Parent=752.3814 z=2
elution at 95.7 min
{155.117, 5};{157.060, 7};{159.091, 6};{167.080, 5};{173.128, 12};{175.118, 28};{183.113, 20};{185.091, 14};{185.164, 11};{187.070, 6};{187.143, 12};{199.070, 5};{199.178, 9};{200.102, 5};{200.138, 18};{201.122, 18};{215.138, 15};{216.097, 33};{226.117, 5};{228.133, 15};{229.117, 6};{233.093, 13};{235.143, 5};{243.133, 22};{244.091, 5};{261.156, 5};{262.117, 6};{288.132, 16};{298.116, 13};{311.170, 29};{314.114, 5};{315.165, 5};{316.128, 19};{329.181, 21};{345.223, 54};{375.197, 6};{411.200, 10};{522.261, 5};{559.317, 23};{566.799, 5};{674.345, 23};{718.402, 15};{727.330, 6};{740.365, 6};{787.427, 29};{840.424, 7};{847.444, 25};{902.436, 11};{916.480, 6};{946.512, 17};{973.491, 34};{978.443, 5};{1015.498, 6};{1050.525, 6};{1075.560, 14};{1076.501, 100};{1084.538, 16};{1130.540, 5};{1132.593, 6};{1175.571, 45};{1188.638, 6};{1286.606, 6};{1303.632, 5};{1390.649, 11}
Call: ISQVCGELDVDGLR (99%)
Formula: C62H106N18O23S; Calculated mass: 1502.7399 Da; Explained intensity: 62%; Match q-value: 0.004; Residues whose order the peaks leave open: G6-E7, V10-D11, G12-L13
Ions assigned: 173.128 a2; 175.118 y1; 183.113 b2-H2O; 187.070 int. GE; 200.138 int. QV-CO; 201.122 b2; 215.138 int. EL-CO; 216.097 int. SQ; 228.133 int. QV; 229.117 int. LD; 243.133 int. EL; 311.170 b3-H2O; 315.165 int. SQV; 329.181 b3; 345.223 y3; 559.317 y5; 674.345 y6; 787.427 y7; 973.491 y9; 1076.501 y10; 1175.571 y11; 1286.606 y12-NH3; 1303.632 y12; 1390.649 y13

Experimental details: The proteins underwent trypsin digestion. The experiment used Q Exactive as its mass spectrometer.